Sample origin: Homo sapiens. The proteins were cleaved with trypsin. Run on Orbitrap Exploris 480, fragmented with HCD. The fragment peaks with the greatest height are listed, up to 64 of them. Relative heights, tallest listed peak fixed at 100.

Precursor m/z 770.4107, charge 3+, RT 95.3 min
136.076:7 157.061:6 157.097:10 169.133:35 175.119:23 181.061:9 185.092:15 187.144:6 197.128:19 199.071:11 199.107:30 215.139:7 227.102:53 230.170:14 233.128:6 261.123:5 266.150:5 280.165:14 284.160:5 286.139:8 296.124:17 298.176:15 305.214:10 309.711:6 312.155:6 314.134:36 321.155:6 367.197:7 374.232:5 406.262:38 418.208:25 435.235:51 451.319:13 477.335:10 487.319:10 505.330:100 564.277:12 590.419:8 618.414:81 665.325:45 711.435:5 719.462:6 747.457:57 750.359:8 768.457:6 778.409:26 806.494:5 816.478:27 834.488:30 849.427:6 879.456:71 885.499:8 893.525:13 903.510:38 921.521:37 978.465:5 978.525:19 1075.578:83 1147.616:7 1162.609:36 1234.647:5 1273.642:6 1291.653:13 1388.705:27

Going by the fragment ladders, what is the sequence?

Neutral mass 2308.210 Da (precursor m/z 770.4107, 3+).

y series from the C-terminal end, starting value H2O + H+ (19.018):
y1 175.119: +156.101 = R
y3 435.235: +260.116 = a gap that may be L/I + M(+15.99), or P + Y (this step gives no order)
y4 564.277: +129.042 = E
y5 665.325: +101.048 = T
y6 778.409: +113.084 = L/I
y7 879.456: +101.047 = T
y8 978.525: +99.069 = V
y9 1075.578: +97.053 = P
y10 1162.609: +87.031 = S
y11 1291.653: +129.044 = E
y12 1388.705: +97.052 = P
Subtracting the last y ion from MH+: 920.51 = an unread stretch

We read the b series from the N-terminus, starting from a proton (1.007):
b1 406.262: +405.255 = T with the terminal +304.21
b2 505.330: +99.068 = V
b3 618.414: +113.084 = L/I
b4 747.457: +129.043 = E
b5 834.488: +87.031 = S
b6 921.521: +87.033 = S
b8 1147.616: +226.095 = a gap that may be E + P (this step gives no order)
b9 1234.647: +87.031 = S

What the steps support is (+304.21)-TVLESSPESPVTLTE[gap 260.116]R; they leave the rest open. I and L are not distinguished.

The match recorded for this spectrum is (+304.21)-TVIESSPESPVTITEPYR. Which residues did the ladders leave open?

260.116: PY, 260.116 by calculation
The peptide's calculated mass is 2308.212 Da.

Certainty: 0.99
Matched peaks: 136.076: imm(Y); 157.097: internal SP-CO; 169.133: internal PV-CO; 175.119: y1; 185.092: internal SP; 187.144: internal TI-CO; 197.128: internal PV; 199.107: internal PE-CO; 215.139: internal TI; 227.102: internal PE; 233.128: internal PY-CO; 261.123: internal PY; 266.150: internal SPV-H2O; 280.165: internal PVT-H2O; 284.160: internal SPV; 296.124: internal SPE-H2O; 298.176: internal PVT; 305.214: tag ion; 314.134: internal SPE; 321.155: y2-NH3; 406.262: b1; 418.208: y3-NH3; 435.235: y3; 477.335: a2; 487.319: b2-H2O; 505.330: b2; 564.277: y4; 590.419: a3; 618.414: b3; 665.325: y5; 719.462: a4; 747.457: b4; 778.409: y6; 806.494: a5; 816.478: b5-H2O; 834.488: b5; 879.456: y7; 893.525: a6; 903.510: b6-H2O; 921.521: b6; 978.525: y8; 1075.578: y9; 1147.616: b8; 1162.609: y10; 1234.647: b9; 1273.642: y11-H2O; 1291.653: y11; 1388.705: y12